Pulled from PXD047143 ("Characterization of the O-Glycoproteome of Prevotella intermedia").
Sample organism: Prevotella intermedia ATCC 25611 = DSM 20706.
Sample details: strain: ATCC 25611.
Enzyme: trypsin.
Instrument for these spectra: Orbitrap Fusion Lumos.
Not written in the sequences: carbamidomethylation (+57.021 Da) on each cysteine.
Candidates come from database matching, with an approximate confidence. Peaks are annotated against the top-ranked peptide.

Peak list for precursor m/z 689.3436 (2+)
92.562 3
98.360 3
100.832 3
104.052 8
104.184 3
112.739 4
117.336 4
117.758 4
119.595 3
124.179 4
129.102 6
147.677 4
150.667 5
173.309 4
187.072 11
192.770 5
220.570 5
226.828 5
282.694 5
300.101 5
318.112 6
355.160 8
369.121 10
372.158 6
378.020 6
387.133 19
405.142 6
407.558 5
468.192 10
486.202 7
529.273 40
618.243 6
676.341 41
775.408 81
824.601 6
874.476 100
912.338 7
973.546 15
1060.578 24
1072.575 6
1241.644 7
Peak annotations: 529.273 [y5] | 676.341 [y6 +F] | 775.408 [y7 +V] | 874.476 [y8 +V] | 973.546 [y9 +V] | 1060.578 [y10 +S] | 187.072 [b2 +EG] | 318.112 [b3 +M] | 405.142 [b4 +S] | 300.101 [b3-H2O] | 387.133 [b4-H2O] | 486.202 [b5-H2O] | 355.160 [int PEGA] | 104.052 [M immonium]
Proposed peptide: EGMSVVVFPEGAR (prob. 0.99)
PTMs: none
Share of listed intensity explained: 73%
Measured neutral mass: 1376.673 Da
Stretches of unproven order: E1-G2, P9-R13